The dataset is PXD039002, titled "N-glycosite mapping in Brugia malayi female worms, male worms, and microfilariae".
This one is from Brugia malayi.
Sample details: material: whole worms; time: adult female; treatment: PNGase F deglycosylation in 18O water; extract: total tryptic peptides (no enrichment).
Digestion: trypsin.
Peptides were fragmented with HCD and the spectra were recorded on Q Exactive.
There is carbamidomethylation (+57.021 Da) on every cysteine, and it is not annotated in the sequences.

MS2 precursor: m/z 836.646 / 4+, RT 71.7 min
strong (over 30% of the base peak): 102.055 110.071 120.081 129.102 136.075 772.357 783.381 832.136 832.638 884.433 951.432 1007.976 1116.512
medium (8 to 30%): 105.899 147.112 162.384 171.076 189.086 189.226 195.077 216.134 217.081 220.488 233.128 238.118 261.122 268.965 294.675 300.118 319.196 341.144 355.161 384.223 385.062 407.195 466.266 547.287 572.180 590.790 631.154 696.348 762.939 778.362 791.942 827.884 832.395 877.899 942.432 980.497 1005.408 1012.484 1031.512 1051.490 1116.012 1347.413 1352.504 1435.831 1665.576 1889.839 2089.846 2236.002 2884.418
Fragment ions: 102.055 [E immonium], 110.071 [H immonium], 120.081 [F immonium], 129.102 [y1-H2O], 136.075 [Y immonium], 147.112 [y1], 171.076 [internal TS-H2O], 189.086 [internal TS], 216.134 [internal SK], 217.081 [internal SE], 233.128 [a2], 261.122 [b2], 319.196 [y3], 341.144 [internal PQD], 384.223 [internal PASK], 466.266 [y4], 547.287 [b5], 696.348 [y6], 783.381 [y7], 832.136 [parent-H2O^4], 877.899 [b17^2], 884.433 [y8], 942.432 [b18-H2O^2], 951.432 [b18^2], 1007.976 [b19^2], 1012.484 [y9], 1051.490 [b20^2], 1116.012 [b21^2], 1116.512 [b21^2 iso1]
Putative IDs:
#1 YPASKPQDSDVLHGDGSFISETQTSTEFTAK, strong
Elemental formula: C145H219N37O54; Calculated mass: 3342.5528 Da; Bonds covered: 14 of 30; Order taken from the database: Y1-P2, A3-K5, P6-S17, T26-E27, T29-A30